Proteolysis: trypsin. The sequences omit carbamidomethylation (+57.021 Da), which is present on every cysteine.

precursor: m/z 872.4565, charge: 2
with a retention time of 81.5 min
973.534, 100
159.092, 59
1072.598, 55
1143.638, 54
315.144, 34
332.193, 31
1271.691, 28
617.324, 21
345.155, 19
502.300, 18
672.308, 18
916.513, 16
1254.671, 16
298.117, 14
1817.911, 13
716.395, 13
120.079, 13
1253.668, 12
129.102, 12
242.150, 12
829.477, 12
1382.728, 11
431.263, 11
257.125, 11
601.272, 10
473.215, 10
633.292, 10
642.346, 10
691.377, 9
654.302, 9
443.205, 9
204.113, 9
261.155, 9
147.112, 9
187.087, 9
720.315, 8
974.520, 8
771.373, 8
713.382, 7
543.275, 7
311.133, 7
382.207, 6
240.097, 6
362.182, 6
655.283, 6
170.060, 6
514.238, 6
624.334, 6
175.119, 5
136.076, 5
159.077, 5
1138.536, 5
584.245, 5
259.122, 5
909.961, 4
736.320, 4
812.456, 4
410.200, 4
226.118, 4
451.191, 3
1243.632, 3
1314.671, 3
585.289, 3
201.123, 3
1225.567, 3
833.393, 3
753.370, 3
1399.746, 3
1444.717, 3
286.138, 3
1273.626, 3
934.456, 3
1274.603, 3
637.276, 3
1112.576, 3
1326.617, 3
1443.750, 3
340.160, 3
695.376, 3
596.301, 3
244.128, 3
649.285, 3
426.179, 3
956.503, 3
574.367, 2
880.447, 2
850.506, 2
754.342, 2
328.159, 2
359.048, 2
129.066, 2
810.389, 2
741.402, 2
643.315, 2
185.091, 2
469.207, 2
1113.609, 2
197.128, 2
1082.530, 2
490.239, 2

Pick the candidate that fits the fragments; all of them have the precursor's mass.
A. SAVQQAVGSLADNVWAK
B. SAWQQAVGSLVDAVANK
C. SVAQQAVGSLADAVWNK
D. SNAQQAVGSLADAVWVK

B: SAWQQAVGSLVDAVANK. b and y ions matched: 4 for A, 20 for B, 4 for C and 1 for D.

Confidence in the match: almost certain
Explained peaks:
y1 147.112
y2 261.155
y3 332.193
y4 431.263
y5 502.300
y6 617.324
y7 716.395
y8 829.477
y9 916.513
y10 973.534
y11 1072.598
y12 1143.638
y13 1271.691
y14 1399.746
b2 159.077
b3 345.155
b4 473.215
b5 601.272
b6 672.308
b7 771.373
y1-H2O 129.102
y2-NH3 244.128
y8-NH3 812.456
y10-NH3 956.503
y13-H2O 1253.668
y13-NH3 1254.671
y14-NH3 1382.728
y14-H2O^2 691.377
b5-NH3 584.245
b6-H2O 654.302
b6-NH3 655.283
b7-H2O 753.370
b7-NH3 754.342
b8-H2O 810.389
b12-NH3 1225.567
internal-SL 201.123
internal-AVA 242.150
internal-QQ 257.125
internal-VDA 286.138
internal-WQ 315.144
internal-QQA 328.159
internal-WQQ 443.205
internal-AWQQ 514.238
imm W 159.092